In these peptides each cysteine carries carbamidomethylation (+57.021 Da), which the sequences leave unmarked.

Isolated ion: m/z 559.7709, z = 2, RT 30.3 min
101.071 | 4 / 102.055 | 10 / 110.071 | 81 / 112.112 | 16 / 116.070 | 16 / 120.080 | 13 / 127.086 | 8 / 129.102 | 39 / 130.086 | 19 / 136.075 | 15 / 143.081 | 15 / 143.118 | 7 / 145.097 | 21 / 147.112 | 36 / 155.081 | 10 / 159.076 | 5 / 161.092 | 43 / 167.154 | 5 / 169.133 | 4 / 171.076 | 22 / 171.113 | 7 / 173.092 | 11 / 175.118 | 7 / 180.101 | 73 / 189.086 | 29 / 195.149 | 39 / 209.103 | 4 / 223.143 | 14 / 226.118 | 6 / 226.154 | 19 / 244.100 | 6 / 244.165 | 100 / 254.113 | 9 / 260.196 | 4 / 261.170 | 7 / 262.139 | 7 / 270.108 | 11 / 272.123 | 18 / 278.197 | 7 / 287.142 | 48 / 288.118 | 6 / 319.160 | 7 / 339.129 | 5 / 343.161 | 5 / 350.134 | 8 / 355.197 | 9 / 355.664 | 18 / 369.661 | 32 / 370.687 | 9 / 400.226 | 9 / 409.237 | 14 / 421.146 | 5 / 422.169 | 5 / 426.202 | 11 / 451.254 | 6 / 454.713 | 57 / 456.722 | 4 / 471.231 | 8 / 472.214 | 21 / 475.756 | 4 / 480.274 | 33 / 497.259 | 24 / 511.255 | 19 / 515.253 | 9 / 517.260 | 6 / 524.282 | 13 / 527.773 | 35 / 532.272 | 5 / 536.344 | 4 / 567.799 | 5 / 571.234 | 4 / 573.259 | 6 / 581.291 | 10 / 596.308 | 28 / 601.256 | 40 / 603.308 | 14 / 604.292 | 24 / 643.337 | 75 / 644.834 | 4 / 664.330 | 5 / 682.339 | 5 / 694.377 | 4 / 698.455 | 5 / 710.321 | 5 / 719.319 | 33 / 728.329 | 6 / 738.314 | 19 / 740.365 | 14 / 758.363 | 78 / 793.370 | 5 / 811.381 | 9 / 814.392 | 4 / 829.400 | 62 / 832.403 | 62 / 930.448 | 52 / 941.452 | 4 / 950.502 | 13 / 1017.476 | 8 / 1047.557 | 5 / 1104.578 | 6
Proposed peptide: [Acetyl]-LMLDSGSEPK
Match confidence: almost certain
Explained intensity: 24% | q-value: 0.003 | Precursor neutral mass: 1117.527 Da | Order not fixed by the main ion series: L1-M2, G6-E8
Fragment annotation: {"y2": 244.165, "y8": 832.403, "b2": 287.142, "y1-H2O": 129.102, "y1": 147.112, "y7": 719.319, "y6": 604.292, "y2-H2O": 226.154, "y1-NH3": 130.086, "E immonium": 102.055, "b4": 515.253, "y3-H2O": 355.197, "b3": 400.226, "y5": 517.260, "b7-H2O": 728.329, "y8-H2O": 814.392}
Apparently also in the isolation window: RAEDEHLGILGPPIHANVGDK/4 at m/z 560.29, with y2 262.139, y3 319.160, b4 472.214, y5 532.272, b5 601.256, y6 603.308, b6 738.314, y7 740.365, y9 950.502, y10 1047.557, y11 1104.578

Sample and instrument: Sample organism: Mus musculus. Recorded for this sample: material: blood plasma. The digestion used trypsin. Peptides were fragmented with HCD.